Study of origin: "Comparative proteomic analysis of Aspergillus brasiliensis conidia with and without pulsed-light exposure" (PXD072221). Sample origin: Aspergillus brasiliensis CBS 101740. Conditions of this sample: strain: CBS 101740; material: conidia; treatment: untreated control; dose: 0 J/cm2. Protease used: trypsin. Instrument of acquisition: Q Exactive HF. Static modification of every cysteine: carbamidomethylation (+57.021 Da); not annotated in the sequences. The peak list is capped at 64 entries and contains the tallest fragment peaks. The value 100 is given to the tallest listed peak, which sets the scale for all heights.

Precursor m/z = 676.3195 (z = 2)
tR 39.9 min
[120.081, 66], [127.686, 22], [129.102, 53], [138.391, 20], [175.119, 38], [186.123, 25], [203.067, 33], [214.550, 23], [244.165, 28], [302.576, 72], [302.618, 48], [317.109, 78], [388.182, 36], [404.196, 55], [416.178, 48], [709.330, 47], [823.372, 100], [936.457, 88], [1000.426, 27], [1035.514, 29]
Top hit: SDNVINTGFCPK
Posterior probability: 0.99
Formula: C57H90N16O20S; Calculated monoisotopic mass: 1350.6238 Da; Error: +0.5 ppm; Intensity explained: 71%; Bond coverage: 7 of 11; Protein: Mannose-6-phosphate isomerase (ASPBRDRAFT_127322, A0A1L9UHV0); Location: 295-306; Species: Aspergillus brasiliensis; Neutral mass: 1350.624 Da
Marked peaks: 120.081 is immonium F | 129.102 is y1-H2O | 203.067 is b2 | 244.165 is y2 | 317.109 is b3 | 388.182 is a4 | 404.196 is y3 | 416.178 is b4 | 709.330 is y6 | 823.372 is y7 | 936.457 is y8 | 1035.514 is y9